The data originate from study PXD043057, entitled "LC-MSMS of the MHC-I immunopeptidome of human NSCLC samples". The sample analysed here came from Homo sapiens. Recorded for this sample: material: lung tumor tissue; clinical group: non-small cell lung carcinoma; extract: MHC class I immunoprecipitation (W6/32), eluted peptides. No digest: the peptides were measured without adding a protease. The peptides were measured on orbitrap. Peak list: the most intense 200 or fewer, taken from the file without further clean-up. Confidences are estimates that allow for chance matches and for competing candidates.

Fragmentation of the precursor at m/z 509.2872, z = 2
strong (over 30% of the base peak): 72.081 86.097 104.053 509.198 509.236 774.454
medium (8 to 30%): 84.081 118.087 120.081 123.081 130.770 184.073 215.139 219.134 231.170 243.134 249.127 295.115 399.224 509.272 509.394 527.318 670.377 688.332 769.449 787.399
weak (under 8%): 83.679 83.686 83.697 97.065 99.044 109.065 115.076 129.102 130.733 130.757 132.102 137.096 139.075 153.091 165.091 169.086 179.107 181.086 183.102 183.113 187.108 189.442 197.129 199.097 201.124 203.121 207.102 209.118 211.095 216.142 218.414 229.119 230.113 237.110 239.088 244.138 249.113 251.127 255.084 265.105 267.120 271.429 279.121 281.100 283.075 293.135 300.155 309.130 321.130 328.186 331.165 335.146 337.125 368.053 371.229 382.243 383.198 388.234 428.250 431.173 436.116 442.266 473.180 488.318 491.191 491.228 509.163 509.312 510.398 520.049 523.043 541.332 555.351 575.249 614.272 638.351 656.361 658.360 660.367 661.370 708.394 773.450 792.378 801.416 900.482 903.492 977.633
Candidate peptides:
* LEKALDVMV (99%)
Modifications: none; Chemical formula: C45H80N10O14S; Calculated monoisotopic mass: 1016.5576 Da; Precursor mass error: +2.2 ppm; Explained intensity: 40%; Cleavages seen: 7 of 8; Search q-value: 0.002; Species: Homo sapiens
Assignments: imm. V (72.081) | imm. K-NH3 (84.081) | imm. L/I (86.097) | imm. M (104.053) | y_1+ (118.087) | LD-CO internal (201.124) | a_2+ (215.139) | a_2+ isotope (216.142) | LD internal (229.119) | b_2+ (243.134) | b_2+ isotope (244.138) | y_2+ (249.127) | ALD internal (300.155) | LDV internal (328.186) | b_3+ (371.229) | ALDV internal (399.224) | KALD internal (428.250) | b_4+ (442.266) | b_5+ (555.351) | b_6+ (670.377) | b_7+ (769.449) | b_8+ (900.482)